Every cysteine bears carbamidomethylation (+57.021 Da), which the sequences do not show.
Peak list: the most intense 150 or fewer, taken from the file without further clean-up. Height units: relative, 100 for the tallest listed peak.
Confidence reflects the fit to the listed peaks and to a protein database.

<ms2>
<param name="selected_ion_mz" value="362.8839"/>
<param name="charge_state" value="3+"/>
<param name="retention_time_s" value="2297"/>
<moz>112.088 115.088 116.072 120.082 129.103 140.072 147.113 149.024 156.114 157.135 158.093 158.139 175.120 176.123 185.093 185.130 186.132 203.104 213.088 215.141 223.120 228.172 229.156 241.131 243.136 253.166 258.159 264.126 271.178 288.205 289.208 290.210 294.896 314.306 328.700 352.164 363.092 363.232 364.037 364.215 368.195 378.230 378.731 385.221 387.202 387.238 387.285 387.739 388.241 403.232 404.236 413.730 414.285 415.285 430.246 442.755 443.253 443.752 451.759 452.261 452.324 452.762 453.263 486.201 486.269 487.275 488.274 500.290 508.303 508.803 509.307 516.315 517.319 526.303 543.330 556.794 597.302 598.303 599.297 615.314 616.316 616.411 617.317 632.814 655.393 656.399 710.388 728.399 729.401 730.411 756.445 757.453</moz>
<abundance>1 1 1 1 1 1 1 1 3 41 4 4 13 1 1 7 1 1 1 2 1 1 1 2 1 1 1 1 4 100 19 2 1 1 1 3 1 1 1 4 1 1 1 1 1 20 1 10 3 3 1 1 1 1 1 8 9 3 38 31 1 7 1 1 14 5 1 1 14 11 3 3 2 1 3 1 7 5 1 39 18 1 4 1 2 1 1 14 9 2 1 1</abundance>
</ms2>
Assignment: ALETRLDLR - confident
Mods: none; Elemental formula: C46H83N15O15; Mass error: +9.7 ppm; Bonds covered: 7 of 8; Order not shown by the fragments: T4-R5
Annotation: 175.120 (y1+), 288.205 (y2+), 403.232 (y3+), 516.315 (y4+), 387.238 (y6++), 451.759 (y7++), 508.303 (y8++), 185.130 (b2+), 158.093 (y1-NH3+), 271.178 (y2-NH3+), 385.221 (y3-H2O+), 655.393 (y5-NH3+), 756.445 (y6-NH3+), 378.230 (y6-H2O++), 442.755 (y7-H2O++), 157.135 (a2+), 215.141 (internal-LE-CO), 243.136 (internal-LE), 258.159 (internal-TR), 387.202 (internal-ETR), 486.269 (internal-TRLD), 500.290 (internal-LETR), 112.088 (immonium R-NH3), 158.139 (a2+ isotope), 176.123 (y1+ isotope), 186.132 (b2+ isotope), 289.208 (y2+ isotope), 290.210 (y2+ 2nd isotope), 378.731 (y6-H2O++ isotope), 387.739 (y6++ isotope), 388.241 (y6++ 2nd isotope), 404.236 (y3+ isotope), 443.253 (y7-H2O++ isotope), 443.752 (y7-H2O++ 2nd isotope), 452.261 (y7++ isotope), 452.762 (y7++ 2nd isotope), 453.263 (y7++ 3rd isotope), 487.275 (internal-TRLD isotope), 488.274 (internal-TRLD 2nd isotope), 508.803 (y8++ isotope), 509.307 (y8++ 2nd isotope), 517.319 (y4+ isotope), 656.399 (y5-NH3+ isotope), 757.453 (y6-NH3+ isotope)

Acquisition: The biological source of the sample is Homo sapiens. Enzyme: trypsin. Precursors were fragmented using HCD.